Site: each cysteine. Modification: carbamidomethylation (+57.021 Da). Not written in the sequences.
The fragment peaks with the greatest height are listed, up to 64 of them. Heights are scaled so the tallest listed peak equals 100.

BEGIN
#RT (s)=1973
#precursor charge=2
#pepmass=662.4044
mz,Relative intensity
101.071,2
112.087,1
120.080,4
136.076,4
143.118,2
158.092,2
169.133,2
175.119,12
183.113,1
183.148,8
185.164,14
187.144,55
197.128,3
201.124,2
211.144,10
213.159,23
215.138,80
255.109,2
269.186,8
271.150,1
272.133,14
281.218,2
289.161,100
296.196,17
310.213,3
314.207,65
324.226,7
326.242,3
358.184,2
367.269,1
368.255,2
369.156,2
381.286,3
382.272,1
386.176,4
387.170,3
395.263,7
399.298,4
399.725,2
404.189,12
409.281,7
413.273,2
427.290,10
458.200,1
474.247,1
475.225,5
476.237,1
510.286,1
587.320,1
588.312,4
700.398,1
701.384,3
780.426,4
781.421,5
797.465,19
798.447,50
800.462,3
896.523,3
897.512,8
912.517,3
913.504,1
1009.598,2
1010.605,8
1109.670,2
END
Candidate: TLVLVPLLAN(+0.98)NR (0.99)
Calculated monoisotopic mass: 1322.7922 Da | Error: +1.6 ppm | Explained intensity: 86% | Bond coverage: 10 of 11 | Protein: S-arrestin (Sag, P20443) | Location: 278-289 | Species: Mus musculus | Observed mass: 1322.794 Da | Order not fixed by the main ion series: T1-L2
Assignments:
m/z 175.119: y1
m/z 289.161: y2
m/z 404.189: y3
m/z 475.225: y4
m/z 588.312: y5
m/z 701.384: y6
m/z 798.447: y7
m/z 399.725: y7^2+
m/z 897.512: y8
m/z 1010.605: y9
m/z 1109.670: y10
m/z 215.138: b2
m/z 314.207: b3
m/z 427.290: b4
m/z 158.092: y1-NH3
m/z 271.150: y2-H2O
m/z 272.133: y2-NH3
m/z 386.176: y3-H2O
m/z 458.200: y4-NH3
m/z 781.421: y7-NH3
m/z 197.128: b2-H2O
m/z 296.196: b3-H2O
m/z 409.281: b4-H2O
m/z 187.144: a2
m/z 399.298: a4
m/z 183.148: internal PL-CO
m/z 185.164: internal LV-CO
m/z 211.144: internal PL
m/z 213.159: internal LV
m/z 310.213: internal LVP
m/z 324.226: internal PLL
m/z 326.242: internal LVL
m/z 395.263: internal PLLA
m/z 112.087: imm R-NH3

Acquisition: Material from Mus musculus was analysed. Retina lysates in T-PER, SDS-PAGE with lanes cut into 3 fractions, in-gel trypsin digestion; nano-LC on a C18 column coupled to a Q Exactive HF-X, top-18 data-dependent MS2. Recorded for this sample: strain: C57BL/6J; material: retina; extract: global proteome (no glycan enrichment). Protein digestion was performed with trypsin. Note that fragmentation was by HCD.